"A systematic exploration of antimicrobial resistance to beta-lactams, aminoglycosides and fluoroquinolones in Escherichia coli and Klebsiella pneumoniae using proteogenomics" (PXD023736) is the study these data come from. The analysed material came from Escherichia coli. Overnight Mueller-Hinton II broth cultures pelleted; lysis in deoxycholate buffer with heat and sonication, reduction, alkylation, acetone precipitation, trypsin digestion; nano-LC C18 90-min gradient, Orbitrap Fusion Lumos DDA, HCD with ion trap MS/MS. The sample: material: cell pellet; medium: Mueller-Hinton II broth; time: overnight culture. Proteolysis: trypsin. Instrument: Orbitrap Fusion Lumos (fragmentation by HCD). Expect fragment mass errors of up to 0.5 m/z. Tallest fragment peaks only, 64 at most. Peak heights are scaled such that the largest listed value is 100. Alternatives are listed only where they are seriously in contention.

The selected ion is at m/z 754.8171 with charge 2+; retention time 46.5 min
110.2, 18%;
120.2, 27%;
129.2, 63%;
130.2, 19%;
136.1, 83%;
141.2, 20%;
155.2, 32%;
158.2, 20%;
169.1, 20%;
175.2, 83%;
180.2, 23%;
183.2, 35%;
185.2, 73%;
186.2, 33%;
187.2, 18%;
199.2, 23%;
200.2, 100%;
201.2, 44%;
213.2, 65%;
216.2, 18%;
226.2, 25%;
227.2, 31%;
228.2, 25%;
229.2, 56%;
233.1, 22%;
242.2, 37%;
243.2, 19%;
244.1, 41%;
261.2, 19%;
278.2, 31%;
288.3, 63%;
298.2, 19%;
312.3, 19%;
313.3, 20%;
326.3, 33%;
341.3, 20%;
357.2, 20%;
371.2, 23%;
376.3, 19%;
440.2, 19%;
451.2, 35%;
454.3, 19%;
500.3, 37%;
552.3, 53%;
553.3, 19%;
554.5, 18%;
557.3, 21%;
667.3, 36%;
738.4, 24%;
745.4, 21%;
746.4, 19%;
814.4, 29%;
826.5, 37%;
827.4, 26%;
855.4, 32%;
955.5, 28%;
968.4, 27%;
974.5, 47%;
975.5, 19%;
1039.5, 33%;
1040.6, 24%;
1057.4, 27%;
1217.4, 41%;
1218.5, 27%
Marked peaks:
| m/z | ion |
|---|---|
| 175.2 | y1 +R |
| 288.3 | y2 +L |
| 451.2 | y3 +Y |
| 552.3 | y4 +T |
| 667.3 | y5 +D |
| 814.4 | y6 +F |
| 974.5 | y7 +C(+57.02) |
| 158.2 | y1-NH3 |
| 371.2 | b3-NH3 |
| 200.2 | a2 |
| 120.2 | imm F |
| 136.1 | imm Y |
| 553.3 | y4 13C |
| 975.5 | y7 13C |
Candidate sequences:
* NIC(+57.02)M(+15.99)C(+57.02)FDTYLR (prob. 0.99)
Mods: carbamidomethylation on C3, oxidation on M4 and carbamidomethylation on C5 | Precursor mass error: -4.1 ppm | Share of listed intensity explained: 31% | Backbone bonds with an ion: 7 of 10 | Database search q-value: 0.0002 | Organism: Escherichia coli | Neutral mass: 1507.620 Da | Residues whose order the peaks leave open: N1-M4